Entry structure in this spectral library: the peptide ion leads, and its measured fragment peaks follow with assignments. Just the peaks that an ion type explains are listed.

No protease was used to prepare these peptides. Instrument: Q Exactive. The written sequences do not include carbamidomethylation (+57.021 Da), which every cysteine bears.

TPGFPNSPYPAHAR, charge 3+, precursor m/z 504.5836
551.305/100 y5
811.422/25 y7
683.315/20 b7-H2O
714.366/19 y6
701.327/19 b7
276.156/14 y5 2+
454.252/14 y4
299.135/13 int(PNS)
383.216/12 y3
175.119/10 y1
898.454/10 y8
534.278/10 y5-NH3
233.129/10 int(PY-CO)
212.103/10 int(PN)
375.202/9 a4
403.197/9 b4
256.129/9 b3
155.082/8 int(PG)
555.278/8 y10 2+
199.108/7 b2
614.294/7 b6
171.113/6 a2
600.278/6 int(PGFPNS)
246.156/5 y2
1012.496/5 y9
366.189/3 y3-NH3
245.128/3 int(FP)
281.125/3 int(PNS-H2O)
217.134/2 int(FP-CO)
306.156/2 int(PAH)
141.102/2 int(PA-CO)
192.111/2 y3 2+
406.213/2 y7 2+
513.244/2 int(PGFPN)
238.118/2 b3-H2O
559.255/2 int(PNSPY)
437.227/2 y4-NH3
440.728/2 y8-H2O 2+
482.239/2 b5-H2O
184.109/2 int(PN-CO)
261.125/1 int(PY)
209.103/1 int(AH)
302.151/1 int(PGF)
229.129/1 y2-NH3
169.098/1 int(PA)
Probability: 98%

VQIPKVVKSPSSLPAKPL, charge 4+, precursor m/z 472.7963
228.134/100 b2
525.340/60 y5
263.174/54 y5 2+
297.192/50 int(PAK)
200.140/21 a2
211.108/21 b2-NH3
226.155/20 int(PK)
341.219/16 b3
169.097/16 int(PA)
357.250/15 y3
141.102/10 int(PA-CO)
428.287/10 y4
214.155/9 int(QI-CO)
185.092/8 int(SP)
424.292/8 int(PKVV)
157.097/7 int(SP-CO)
639.420/7 int(PKVVKS)
412.256/7 int(VKSP)
325.224/6 int(PKV)
665.429/6 b6
764.506/5 b7
339.239/5 y3-H2O
272.125/4 int(SPS)
394.245/4 int(PAKP)
254.113/4 int(SPS-H2O)
552.389/3 int(PKVVK)
242.150/3 int(QI)
616.874/3 b12-H2O 2+
167.082/3 int(SP-H2O)
892.605/2 b8
438.273/2 b4
438.308/2 int(IPKV)
385.209/1 int(PSSL)
516.656/1 y15 3+
210.124/1 b2-H2O
Probability: 99%

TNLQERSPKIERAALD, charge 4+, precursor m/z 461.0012
787.432/100 y7
756.912/68 y13 2+
674.347/67 y6
542.638/66 y14 3+
580.652/64 y15 3+
216.098/40 b2
692.882/39 y12 2+
439.230/26 b4-H2O
198.088/24 b2-H2O
541.310/23 y10-H2O 2+
545.306/19 y5
797.939/18 b14 2+
619.852/17 y11-NH3 2+
504.943/14 y13 3+
656.336/14 y6-H2O
247.129/13 y2
329.182/12 b3
Probability: 99%

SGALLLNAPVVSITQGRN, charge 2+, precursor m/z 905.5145
1070.597/100 y10
1255.678/53 y12
329.182/31 b4
1368.764/29 y13
1141.636/28 y11
442.266/24 b5
775.407/22 y7
216.098/19 b3
1053.569/18 y10-NH3
414.271/15 a5
424.256/9 b5-H2O
1238.650/8 y12-NH3
1481.838/8 y14
837.482/8 b9
301.188/8 a4
575.292/8 y5
555.351/7 b6
740.432/7 b8
474.243/5 y4
169.097/3 int(AP)
874.472/3 y8
669.396/3 b7
527.358/3 a6
537.341/3 b6-H2O
242.149/3 int(GAL)
723.407/3 b8-NH3
201.123/2 int(SI)
296.196/2 int(PVV)
412.255/2 int(LLNA)
311.171/2 b4-H2O
197.128/2 int(PV)
227.175/2 int(LL)
230.113/2 int(TQ)
212.103/2 int(TQ-H2O)
169.134/2 int(PV-CO)
Probability: 99%